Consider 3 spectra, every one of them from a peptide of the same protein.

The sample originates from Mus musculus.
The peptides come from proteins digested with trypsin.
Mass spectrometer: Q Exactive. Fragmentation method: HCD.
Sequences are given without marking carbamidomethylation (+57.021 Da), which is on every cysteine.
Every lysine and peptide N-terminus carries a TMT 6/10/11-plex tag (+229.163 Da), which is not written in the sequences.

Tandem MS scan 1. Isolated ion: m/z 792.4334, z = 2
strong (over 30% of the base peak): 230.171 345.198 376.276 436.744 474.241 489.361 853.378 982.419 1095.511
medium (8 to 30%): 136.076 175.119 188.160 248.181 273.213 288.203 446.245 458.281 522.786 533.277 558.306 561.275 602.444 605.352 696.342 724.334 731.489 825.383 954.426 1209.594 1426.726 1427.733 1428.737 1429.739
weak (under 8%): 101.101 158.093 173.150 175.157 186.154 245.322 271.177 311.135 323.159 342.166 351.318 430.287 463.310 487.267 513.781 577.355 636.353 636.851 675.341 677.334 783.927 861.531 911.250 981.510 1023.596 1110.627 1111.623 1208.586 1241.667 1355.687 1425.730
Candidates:
#1 DESYEELLK, probability 99%
Assigned peaks: [(136.076, "Y immonium"), (230.171, "intact tag"), (345.198, "b1"), (376.276, "y1"), (446.245, "a2"), (474.241, "b2"), (489.361, "y2"), (533.277, "a3"), (561.275, "b3"), (602.444, "y3"), (696.342, "a4"), (724.334, "b4"), (731.489, "y4"), (783.927, "p-NH3 2+"), (825.383, "a5"), (853.378, "b5"), (954.426, "a6"), (982.419, "b6"), (1023.596, "y6"), (1095.511, "b7"), (1110.627, "y7"), (1208.586, "b8")]

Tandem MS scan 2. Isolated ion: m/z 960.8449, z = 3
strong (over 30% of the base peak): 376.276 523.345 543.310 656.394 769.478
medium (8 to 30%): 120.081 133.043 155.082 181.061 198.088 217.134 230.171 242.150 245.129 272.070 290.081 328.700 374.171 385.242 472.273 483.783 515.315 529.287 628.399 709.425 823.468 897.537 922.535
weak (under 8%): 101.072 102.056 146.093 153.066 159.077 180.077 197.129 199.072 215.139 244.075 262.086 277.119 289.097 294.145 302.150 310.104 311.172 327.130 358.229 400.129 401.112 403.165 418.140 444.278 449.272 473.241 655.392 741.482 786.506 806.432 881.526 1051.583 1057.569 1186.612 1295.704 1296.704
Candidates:
#1 GANALLQCEIAGTGPFEVNWFK, probability 99%
Assigned peaks: [(101.072, "Q immonium"), (102.056, "E immonium"), (120.081, "F immonium"), (133.043, "C(cam) immonium"), (155.082, "internal-GP"), (159.077, "internal-GT"), (217.134, "internal-PF-CO"), (230.171, "intact tag"), (242.150, "internal-LQ"), (245.129, "internal-PF"), (262.086, "internal-CE-CO"), (272.070, "internal-CE-H2O"), (277.119, "internal-FE"), (289.097, "internal-QC"), (290.081, "internal-CE"), (302.150, "internal-GPF"), (358.229, "b2"), (374.171, "internal-PFE"), (376.276, "y1"), (400.129, "internal-QCE-H2O"), (403.165, "internal-CEI"), (418.140, "internal-QCE"), (444.278, "a3"), (472.273, "b3"), (473.241, "internal-PFEV"), (515.315, "a4"), (523.345, "y2"), (543.310, "b4"), (628.399, "a5"), (656.394, "b5"), (709.425, "y3"), (741.482, "a6"), (769.478, "b6"), (823.468, "y4"), (897.537, "b7"), (922.535, "y5"), (1051.583, "y6"), (1057.569, "b8"), (1186.612, "b9"), (1295.704, "y8"), (1296.704, "y8 isotope")]

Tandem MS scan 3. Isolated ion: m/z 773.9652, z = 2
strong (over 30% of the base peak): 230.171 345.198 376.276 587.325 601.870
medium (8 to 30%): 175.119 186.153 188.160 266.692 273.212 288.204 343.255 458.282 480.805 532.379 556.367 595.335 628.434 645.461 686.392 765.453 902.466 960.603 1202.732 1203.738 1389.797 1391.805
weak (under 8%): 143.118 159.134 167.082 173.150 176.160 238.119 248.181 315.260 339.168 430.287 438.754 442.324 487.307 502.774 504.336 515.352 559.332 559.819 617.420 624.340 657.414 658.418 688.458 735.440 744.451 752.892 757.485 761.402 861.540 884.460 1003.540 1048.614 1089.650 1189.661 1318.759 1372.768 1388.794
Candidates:
#1 DLEVSEIRK, probability 99%
Assigned peaks: [(230.171, "intact tag"), (345.198, "b1"), (376.276, "y1"), (430.287, "a2"), (458.282, "b2"), (480.805, "y6 2+"), (515.352, "y2-NH3"), (532.379, "y2"), (559.332, "a3"), (587.325, "b3"), (601.870, "y8 2+"), (628.434, "y3-NH3"), (645.461, "y3"), (686.392, "b4"), (757.485, "y4-NH3"), (765.453, "p-NH3 2+"), (861.540, "y5"), (884.460, "b6-H2O"), (902.466, "b6"), (960.603, "y6"), (1089.650, "y7"), (1202.732, "y8"), (1203.738, "y8 isotope")]

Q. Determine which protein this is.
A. Titin (Ttn, A2ASS6).